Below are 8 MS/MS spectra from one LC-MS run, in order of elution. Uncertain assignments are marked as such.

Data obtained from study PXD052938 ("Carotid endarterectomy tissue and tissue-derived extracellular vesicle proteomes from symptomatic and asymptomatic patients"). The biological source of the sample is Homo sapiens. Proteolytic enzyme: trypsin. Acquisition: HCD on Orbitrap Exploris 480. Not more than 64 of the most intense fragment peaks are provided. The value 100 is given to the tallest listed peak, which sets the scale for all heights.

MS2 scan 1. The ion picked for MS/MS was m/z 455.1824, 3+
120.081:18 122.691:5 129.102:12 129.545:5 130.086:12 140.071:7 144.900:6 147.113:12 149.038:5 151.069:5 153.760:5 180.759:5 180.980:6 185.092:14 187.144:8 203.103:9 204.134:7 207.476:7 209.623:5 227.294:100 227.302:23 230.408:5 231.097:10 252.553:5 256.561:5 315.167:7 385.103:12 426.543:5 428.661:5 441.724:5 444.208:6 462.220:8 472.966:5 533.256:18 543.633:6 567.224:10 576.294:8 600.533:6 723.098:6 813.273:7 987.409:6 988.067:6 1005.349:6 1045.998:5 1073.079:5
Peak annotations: no ion series assigned
Putative peptide: unidentified

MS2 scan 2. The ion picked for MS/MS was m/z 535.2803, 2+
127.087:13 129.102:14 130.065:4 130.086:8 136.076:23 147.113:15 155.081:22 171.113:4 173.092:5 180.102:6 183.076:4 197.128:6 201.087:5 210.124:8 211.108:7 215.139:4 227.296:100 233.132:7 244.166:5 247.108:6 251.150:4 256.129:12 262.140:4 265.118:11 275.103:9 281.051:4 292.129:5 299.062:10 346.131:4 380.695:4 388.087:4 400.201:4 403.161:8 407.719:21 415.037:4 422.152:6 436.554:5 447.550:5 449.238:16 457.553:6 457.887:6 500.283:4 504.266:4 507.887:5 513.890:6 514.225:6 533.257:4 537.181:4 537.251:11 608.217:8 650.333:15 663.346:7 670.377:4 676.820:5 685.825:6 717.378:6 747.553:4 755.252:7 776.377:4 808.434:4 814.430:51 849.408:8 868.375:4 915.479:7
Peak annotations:
147.113 y1
717.378 y6
814.430 y7
407.719 y7²⁺
915.479 y8
155.081 b2
256.129 b3
129.102 y1-H2O
130.086 y1-NH3
449.238 y8-H2O²⁺
127.087 a2
Putative peptide: GPTPEEAIQK [probable, 90%]

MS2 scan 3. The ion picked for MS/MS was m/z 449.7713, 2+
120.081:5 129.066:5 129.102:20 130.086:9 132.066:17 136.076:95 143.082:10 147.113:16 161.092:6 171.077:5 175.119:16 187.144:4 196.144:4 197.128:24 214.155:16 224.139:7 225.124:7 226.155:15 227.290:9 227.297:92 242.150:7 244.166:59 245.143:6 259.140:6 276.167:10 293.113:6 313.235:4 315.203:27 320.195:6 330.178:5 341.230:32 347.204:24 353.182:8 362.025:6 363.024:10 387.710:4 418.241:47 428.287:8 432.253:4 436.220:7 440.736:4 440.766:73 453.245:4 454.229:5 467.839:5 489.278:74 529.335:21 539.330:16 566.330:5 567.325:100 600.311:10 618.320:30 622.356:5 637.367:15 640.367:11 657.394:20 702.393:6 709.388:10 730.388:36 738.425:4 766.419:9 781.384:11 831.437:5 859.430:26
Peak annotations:
147.113 y1
244.166 y2
315.203 y3
428.287 y4
529.335 y5
657.394 y6
242.150 b2
129.102 y1-H2O
130.086 y1-NH3
226.155 y2-H2O
640.367 y6-NH3
320.195 y6-H2O²⁺
224.139 b2-H2O
225.124 b2-NH3
353.182 b3-NH3
453.245 b4-H2O
454.229 b4-NH3
566.330 b5-H2O
637.367 b6-H2O
214.155 a2
440.766 p-H2O²⁺
Putative peptide: QLQTLAPK [secure, 99%]
Probably co-isolated: RLAPEYEAAATR, charge 3, m/z 449.91; its peaks: y1 175.119, y2 276.167, b3 341.230, y3 347.204, y4 418.241, y5 489.278, b5 567.325, y6 618.320, b6 730.388, y7 781.384, b7 859.430

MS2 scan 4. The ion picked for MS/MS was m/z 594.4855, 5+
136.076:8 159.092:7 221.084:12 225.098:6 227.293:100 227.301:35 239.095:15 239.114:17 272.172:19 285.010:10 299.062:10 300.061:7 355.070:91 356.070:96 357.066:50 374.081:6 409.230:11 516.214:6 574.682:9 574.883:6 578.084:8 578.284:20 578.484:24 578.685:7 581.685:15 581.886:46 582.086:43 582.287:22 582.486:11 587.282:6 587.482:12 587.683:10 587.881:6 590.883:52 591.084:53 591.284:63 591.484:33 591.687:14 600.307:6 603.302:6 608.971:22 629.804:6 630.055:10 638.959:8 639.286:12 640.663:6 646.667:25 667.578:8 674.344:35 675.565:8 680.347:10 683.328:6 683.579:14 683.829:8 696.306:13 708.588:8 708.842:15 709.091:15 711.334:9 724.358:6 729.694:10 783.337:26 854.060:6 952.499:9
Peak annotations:
272.172 y2
409.230 y3
639.286 y5
696.306 y6
783.337 y7
516.214 y9²⁺
239.114 b2
608.971 b16³⁺
646.667 b17³⁺
680.347 b18³⁺
854.060 b23³⁺
581.685 p-CH4SO⁵⁺
590.883 p-H2O⁵⁺
591.084 p-NH3⁵⁺
581.886 p-CH4SO⁵⁺ isotope
582.086 p-CH4SO⁵⁺ 2nd isotope
582.287 p-CH4SO⁵⁺ 3rd isotope
591.284 p-NH3⁵⁺ isotope
591.484 p-NH3⁵⁺ 2nd isotope
591.687 p-NH3⁵⁺ 3rd isotope
Putative peptide: HTVDQTRPGAFERETVITM(ox)SGDDHPR [probable, 90%]

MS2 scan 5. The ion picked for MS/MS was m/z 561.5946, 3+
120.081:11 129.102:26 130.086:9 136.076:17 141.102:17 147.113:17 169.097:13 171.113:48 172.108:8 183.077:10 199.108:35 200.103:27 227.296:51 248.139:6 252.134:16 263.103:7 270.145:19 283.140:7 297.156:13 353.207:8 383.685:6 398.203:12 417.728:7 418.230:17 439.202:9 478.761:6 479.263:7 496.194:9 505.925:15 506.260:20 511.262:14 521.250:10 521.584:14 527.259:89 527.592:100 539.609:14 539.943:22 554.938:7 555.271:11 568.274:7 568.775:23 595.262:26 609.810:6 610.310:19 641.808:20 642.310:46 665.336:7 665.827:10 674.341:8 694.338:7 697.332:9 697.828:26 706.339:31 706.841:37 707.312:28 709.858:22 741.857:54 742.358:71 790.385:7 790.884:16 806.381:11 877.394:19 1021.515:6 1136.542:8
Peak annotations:
521.250 y5
707.312 y7
806.381 y8
496.194 b4
595.262 b5
877.394 b8
439.202 b8²⁺
Putative peptide: DWHGVPGQVDAAM(ox)AGR [probable, 90%]

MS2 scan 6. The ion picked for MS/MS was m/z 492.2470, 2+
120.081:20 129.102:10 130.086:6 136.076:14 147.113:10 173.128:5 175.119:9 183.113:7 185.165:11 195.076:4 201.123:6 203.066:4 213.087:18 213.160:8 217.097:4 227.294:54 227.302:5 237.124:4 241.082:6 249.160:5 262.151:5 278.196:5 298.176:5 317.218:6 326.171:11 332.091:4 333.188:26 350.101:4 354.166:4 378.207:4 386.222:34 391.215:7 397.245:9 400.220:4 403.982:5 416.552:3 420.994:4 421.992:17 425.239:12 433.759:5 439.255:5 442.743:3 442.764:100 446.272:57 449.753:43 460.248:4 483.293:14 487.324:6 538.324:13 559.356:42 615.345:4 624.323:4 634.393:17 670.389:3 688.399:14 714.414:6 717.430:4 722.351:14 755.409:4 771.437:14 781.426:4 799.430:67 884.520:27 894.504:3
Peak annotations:
147.113 y1
317.218 y3
487.324 y5
634.393 y6
781.426 y7
391.215 y7²⁺
203.066 b2
350.101 b3
129.102 y1-H2O
130.086 y1-NH3
717.430 y7-CH4SO
332.091 b3-H2O
460.248 p-CH4SO²⁺
120.081 imm. F
Putative peptide: DSM(ox)FGIAVK [probable, 90%]

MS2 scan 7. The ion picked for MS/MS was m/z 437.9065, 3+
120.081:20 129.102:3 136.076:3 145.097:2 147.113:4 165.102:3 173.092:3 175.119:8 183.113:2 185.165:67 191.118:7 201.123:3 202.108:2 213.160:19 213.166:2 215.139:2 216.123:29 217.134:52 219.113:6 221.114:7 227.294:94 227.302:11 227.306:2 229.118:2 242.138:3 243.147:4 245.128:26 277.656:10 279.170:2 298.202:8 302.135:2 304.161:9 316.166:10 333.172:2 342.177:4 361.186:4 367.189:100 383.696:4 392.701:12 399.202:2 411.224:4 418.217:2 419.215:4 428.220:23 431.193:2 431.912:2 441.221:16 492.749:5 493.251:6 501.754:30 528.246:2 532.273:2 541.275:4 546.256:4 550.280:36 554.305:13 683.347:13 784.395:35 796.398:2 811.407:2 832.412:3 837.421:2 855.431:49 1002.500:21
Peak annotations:
175.119 y1
304.161 y2
441.221 y3
221.114 y3²⁺
554.305 y4
277.656 y4²⁺
683.347 y5
342.177 y5²⁺
784.395 y6
392.701 y6²⁺
855.431 y7
428.220 y7²⁺
1002.500 y8
501.754 y8²⁺
550.280 y9²⁺
367.189 y9³⁺
213.160 b2
333.172 y5-H2O²⁺
383.696 y6-H2O²⁺
837.421 y7-H2O
419.215 y7-H2O²⁺
492.749 y8-H2O²⁺
541.275 y9-H2O²⁺
185.165 a2
145.097 int AT-CO
173.092 int AT
191.118 int FA-CO
217.134 int PF-CO
219.113 int FA
245.128 int PF
302.135 int ATE
316.166 int PFA
546.256 int PFATE
120.081 imm. F
493.251 y8-H2O²⁺ isotope
Putative peptide: LVPFATELHER [secure, 99%]

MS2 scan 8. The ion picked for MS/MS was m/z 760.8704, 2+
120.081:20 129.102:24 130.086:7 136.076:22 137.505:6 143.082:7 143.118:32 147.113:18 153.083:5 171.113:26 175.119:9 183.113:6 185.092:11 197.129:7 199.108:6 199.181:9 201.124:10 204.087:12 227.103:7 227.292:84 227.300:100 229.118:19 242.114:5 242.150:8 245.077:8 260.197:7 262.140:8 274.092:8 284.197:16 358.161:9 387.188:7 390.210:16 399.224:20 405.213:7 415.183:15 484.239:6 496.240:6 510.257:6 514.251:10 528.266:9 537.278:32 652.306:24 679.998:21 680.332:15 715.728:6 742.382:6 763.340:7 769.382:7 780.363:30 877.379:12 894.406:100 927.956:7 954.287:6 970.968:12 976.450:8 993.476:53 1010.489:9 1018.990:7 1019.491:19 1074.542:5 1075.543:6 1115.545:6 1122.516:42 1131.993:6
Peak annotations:
175.119 y1
390.210 y3
537.278 y4
652.306 y5
780.363 y6
894.406 y7
993.476 y8
1122.516 y9
171.113 b2
284.197 b3
399.224 b4
528.266 b5
763.340 y6-NH3
877.379 y7-NH3
976.450 y8-NH3
510.257 b5-H2O
143.118 a2
201.124 int ID-CO
229.118 int ID
245.077 int DE
358.161 int IDE
120.081 imm. F
Putative peptide: GLIDEVNQDFTNR [secure, 99%]